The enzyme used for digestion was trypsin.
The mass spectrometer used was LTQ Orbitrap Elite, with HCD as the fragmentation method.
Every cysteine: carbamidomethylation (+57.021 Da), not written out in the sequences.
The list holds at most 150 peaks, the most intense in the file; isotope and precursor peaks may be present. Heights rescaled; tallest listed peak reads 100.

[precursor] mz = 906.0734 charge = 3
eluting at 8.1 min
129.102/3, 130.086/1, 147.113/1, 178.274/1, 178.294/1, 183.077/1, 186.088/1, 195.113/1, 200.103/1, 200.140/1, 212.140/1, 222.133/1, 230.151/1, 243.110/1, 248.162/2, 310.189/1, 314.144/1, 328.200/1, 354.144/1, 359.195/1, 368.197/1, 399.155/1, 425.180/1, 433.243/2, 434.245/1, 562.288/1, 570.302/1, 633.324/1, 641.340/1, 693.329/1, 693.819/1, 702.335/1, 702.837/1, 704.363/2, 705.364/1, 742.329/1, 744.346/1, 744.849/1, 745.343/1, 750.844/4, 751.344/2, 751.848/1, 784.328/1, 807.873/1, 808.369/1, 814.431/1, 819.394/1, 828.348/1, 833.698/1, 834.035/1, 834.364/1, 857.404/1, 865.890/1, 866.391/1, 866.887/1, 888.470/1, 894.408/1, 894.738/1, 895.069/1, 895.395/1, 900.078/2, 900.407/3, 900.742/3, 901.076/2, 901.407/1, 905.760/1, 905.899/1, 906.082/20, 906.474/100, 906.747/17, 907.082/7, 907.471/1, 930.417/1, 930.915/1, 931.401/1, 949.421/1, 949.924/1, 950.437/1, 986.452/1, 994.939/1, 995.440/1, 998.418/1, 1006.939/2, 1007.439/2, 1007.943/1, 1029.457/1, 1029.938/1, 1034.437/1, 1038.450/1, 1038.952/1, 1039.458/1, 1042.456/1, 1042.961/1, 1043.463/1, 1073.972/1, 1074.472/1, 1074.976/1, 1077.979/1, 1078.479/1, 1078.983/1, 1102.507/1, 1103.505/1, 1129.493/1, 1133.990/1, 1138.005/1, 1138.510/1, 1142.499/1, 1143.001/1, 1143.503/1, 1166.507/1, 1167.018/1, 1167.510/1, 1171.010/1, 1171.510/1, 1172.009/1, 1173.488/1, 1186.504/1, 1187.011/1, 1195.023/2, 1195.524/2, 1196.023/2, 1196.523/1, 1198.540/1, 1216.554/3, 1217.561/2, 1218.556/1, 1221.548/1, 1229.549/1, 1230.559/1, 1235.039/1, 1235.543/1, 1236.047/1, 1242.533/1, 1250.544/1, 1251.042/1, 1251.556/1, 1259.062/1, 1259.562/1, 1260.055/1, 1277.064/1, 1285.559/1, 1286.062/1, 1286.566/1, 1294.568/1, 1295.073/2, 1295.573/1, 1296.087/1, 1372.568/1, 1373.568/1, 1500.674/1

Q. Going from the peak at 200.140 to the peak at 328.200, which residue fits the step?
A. Spacing 128.060 -> glutamine (Q), residue mass 128.059.

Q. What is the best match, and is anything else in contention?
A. KAQGGQASEEGADRN(deam)GGPGEDAAEGQTK
Est. probability: 99%

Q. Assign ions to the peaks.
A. y1 at 147.113 | y2 at 248.162 | y4 at 433.243 | y5 at 562.288 | y6 at 633.324 | y7 at 704.363 | y8 at 819.394 | y11 at 1102.507 | y13 at 1216.554 | y15(2+) at 744.346 | y18(2+) at 865.890 | y19(2+) at 930.417 | y20(2+) at 994.939 | y21(2+) at 1038.450 | y22(2+) at 1073.972 | y23(2+) at 1138.005 | y24(2+) at 1166.507 | y25(2+) at 1195.023 | y26(2+) at 1259.062 | y27(2+) at 1294.568 | b2 at 200.140 | b3 at 328.200 | b6 at 570.302 | b7 at 641.340 | b10 at 986.452 | b13 at 1229.549 | b14(2+) at 693.329 | b15 at 1500.674 | b15(2+) at 750.844 | b17(2+) at 807.873 | b20(2+) at 949.421 | b21(2+) at 1006.939 | b22(2+) at 1042.456 | b23(2+) at 1077.979 | b24(2+) at 1142.499 | b25(2+) at 1171.010 | b26(2+) at 1235.039 | b27(2+) at 1285.559 | y1-18 at 129.102 | y1-17 at 130.086 | y2-18 at 230.151 | y3-17 at 359.195 | y9-17 at 931.401 | y13-18 at 1198.540 | y21-18(2+) at 1029.457 | y21-17(2+) at 1029.938 | y23-17(2+) at 1129.493 | y25-17(2+) at 1186.504 | y26-17(2+) at 1250.544 | b3-18 at 310.189 | b4-17 at 368.197 | b15-17(2+) at 742.329 | b21-17(2+) at 998.418 | b24-17(2+) at 1133.990 | b27-17(2+) at 1277.064 | p-18(3+) at 900.078 | p(3+) at 906.082 | int QG at 186.088 | int AQ at 200.103 | int QGG at 243.110 | int PGED at 399.155 | y4+i at 434.245 | y7+i at 705.364 | y15(2+)+i at 744.849 | b15(2+)+i at 751.344 | b15(2+)+2i at 751.848 | b17(2+)+i at 808.369 | y18(2+)+i at 866.391 | y18(2+)+2i at 866.887 | p-18(3+)+i at 900.407 | p-18(3+)+2i at 900.742 | p-18(3+)+3i at 901.076 | y19(2+)+i at 930.915 | b20(2+)+i at 949.924 | y20(2+)+i at 995.440 | b21(2+)+i at 1007.439 | b21(2+)+2i at 1007.943 | y21(2+)+i at 1038.952 | y21(2+)+2i at 1039.458 | b22(2+)+i at 1042.961 | b22(2+)+2i at 1043.463 | y22(2+)+i at 1074.472 | y22(2+)+2i at 1074.976 | b23(2+)+i at 1078.479 | b23(2+)+2i at 1078.983 | y11+i at 1103.505 | y23(2+)+i at 1138.510 | b24(2+)+i at 1143.001 | b24(2+)+2i at 1143.503 | y24(2+)+i at 1167.018 | y24(2+)+2i at 1167.510 | b25(2+)+i at 1171.510 | b25(2+)+2i at 1172.009 | y25-17(2+)+i at 1187.011 | y25(2+)+i at 1195.524 | y25(2+)+2i at 1196.023 | y25(2+)+3i at 1196.523 | y13+i at 1217.561 | y13+2i at 1218.556 | b13+i at 1230.559 | b26(2+)+i at 1235.543 | b26(2+)+2i at 1236.047 | y26-17(2+)+i at 1251.042 | y26(2+)+i at 1259.562 | y26(2+)+2i at 1260.055 | b27(2+)+i at 1286.062 | b27(2+)+2i at 1286.566 | y27(2+)+i at 1295.073 | y27(2+)+2i at 1295.573

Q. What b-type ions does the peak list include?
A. b2, b3, b6, b7, b10, b13, b14, b15, b17, b20, b21, b22, b23, b24, b25, b26 and b27.

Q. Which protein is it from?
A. Cell growth-regulating nucleolar protein (Lyar, Q08288), residues 246 to 273.